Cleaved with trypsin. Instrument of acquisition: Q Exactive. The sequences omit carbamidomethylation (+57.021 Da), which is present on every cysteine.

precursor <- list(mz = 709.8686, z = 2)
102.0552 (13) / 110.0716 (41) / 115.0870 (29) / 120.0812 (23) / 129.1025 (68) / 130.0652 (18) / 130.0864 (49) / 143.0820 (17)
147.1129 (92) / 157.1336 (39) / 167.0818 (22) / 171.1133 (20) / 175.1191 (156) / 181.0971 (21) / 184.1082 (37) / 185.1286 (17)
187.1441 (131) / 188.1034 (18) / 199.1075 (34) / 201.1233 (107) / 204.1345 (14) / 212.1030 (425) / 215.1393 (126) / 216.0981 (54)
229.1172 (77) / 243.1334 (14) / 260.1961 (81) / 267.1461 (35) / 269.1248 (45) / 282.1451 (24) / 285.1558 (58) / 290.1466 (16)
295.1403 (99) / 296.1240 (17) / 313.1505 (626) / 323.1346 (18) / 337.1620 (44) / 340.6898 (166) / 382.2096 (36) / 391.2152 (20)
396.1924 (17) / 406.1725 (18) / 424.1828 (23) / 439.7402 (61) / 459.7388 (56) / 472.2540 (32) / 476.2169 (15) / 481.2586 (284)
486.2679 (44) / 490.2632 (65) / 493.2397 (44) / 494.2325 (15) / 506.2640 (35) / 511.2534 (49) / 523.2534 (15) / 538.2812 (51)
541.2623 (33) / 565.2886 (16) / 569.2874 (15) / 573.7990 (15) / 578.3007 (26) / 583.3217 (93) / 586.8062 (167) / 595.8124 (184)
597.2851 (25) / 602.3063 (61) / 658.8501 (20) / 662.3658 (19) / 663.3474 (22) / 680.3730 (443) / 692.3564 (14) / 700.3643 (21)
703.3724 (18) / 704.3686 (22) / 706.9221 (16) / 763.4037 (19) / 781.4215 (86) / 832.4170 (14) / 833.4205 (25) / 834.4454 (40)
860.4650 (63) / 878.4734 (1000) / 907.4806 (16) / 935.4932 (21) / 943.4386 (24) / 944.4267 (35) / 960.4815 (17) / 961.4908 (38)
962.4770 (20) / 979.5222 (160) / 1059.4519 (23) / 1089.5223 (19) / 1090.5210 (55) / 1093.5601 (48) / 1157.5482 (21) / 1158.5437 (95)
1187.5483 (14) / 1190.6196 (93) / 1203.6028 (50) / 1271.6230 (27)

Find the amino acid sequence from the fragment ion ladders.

The precursor ion (m/z 709.8686, charge 2+) has a neutral mass of 1417.723 Da.

y ions: C-terminus first, starting mass water plus a proton (19.018):
y1 175.1191: +156.1013 = R
y2 290.1466: +115.0275 = D
y4 486.2679: +196.1213 = possibly P + V
y5 583.3217: +97.0538 = P
y6 680.3730: +97.0513 = P
y7 781.4215: +101.0485 = T
y8 878.4734: +97.0519 = P
y9 979.5222: +101.0488 = T
y10 1093.5601: +114.0379 = N
y11 1190.6196: +97.0595 = P
Beyond the last y ion, up to the whole peptide (MH+): 228.11 = possibly D + L/I, or E + V, or M + P

The b series goes from the N-terminus, and its starting value is a proton (1.007):
b2 229.1172: +228.1099 = possibly D + L/I, or E + V, or M + P
b? 541.2623: +312.1451 = a gap (residues unknown)

These singly charged ions give only part of the sequence: [228.1099]PNTPTPP[196.1213]DR.

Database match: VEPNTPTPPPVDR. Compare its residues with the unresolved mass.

VE weighs 228.111, for the gap of 228.1099.
PV weighs 196.121, for the gap of 196.1213.
The peptide's calculated mass is 1417.720 Da.

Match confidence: confident
Ion assignments:
- 102.0552: Imm-E
- 171.1133: internal-TP-CO
- 175.1191: y(1)
- 181.0971: internal-TP-H2O
- 184.1082: internal-PN-CO
- 188.1034: internal-NT-CO
- 199.1075: internal-TP
- 201.1233: a(2)
- 212.1030: internal-PN
- 216.0981: internal-NT
- 229.1172: b(2)
- 290.1466: y(2)
- 295.1403: internal-PNT-H2O
- 313.1505: internal-PNT
- 340.6898: y(6)++
- 382.2096: y(7)-H2O++
- 391.2152: y(7)++
- 439.7402: y(8)++
- 481.2586: y(9)-H2O++
- 486.2679: y(4)
- 490.2632: y(9)++
- 506.2640: internal-PPPVD
- 511.2534: internal-PNTPT
- 523.2534: b(5)-H2O
- 538.2812: y(10)-H2O++
- 541.2623: b(5)
- 583.3217: y(5)
- 586.8062: y(11)-H2O++
- 595.8124: y(11)++
- 662.3658: y(6)-H2O
- 663.3474: y(6)-NH3
- 680.3730: y(6)
- 763.4037: y(7)-H2O
- 781.4215: y(7)
- 860.4650: y(8)-H2O
- 878.4734: y(8)
- 979.5222: y(9)
- 1093.5601: y(10)
- 1190.6196: y(11)